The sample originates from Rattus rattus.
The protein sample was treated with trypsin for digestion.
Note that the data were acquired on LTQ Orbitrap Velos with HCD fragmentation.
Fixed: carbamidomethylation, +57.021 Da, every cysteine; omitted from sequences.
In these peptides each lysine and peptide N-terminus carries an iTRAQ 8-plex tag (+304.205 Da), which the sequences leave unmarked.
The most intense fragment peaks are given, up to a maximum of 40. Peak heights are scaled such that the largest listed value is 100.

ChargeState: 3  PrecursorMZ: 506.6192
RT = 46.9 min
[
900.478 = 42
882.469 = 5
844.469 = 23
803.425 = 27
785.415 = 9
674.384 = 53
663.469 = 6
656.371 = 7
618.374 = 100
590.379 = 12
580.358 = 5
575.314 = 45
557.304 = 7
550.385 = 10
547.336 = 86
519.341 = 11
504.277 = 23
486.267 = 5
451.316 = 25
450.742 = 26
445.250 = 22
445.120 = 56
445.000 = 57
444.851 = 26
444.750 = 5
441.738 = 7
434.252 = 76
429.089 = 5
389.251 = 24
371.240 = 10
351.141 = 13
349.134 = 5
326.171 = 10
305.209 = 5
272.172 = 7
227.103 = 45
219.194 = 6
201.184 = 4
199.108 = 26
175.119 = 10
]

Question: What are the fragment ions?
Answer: 175.119 is y1, 389.251 is y3, 504.277 is y4, 575.314 is y5, 674.384 is y6, 803.425 is y7, 900.478 is y8, 450.742 is y8²⁺, 434.252 is b1, 547.336 is b2, 618.374 is b3, 844.469 is b5, 371.240 is y3-H2O, 486.267 is y4-H2O, 557.304 is y5-H2O, 656.371 is y6-H2O, 785.415 is y7-H2O, 882.469 is y8-H2O, 441.738 is y8-H2O²⁺, 519.341 is a2, 590.379 is a3, 199.108 is internal-PE-CO, 227.103 is internal-PE, 326.171 is internal-PEV, 305.209 is intact tag

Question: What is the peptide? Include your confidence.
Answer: {"ELAPEVADTLR": "99%"}

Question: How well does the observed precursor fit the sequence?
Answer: The calculated m/z equals 506.6207; accordingly, the error equals -3.0 ppm.

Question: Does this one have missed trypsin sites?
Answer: No missed sites.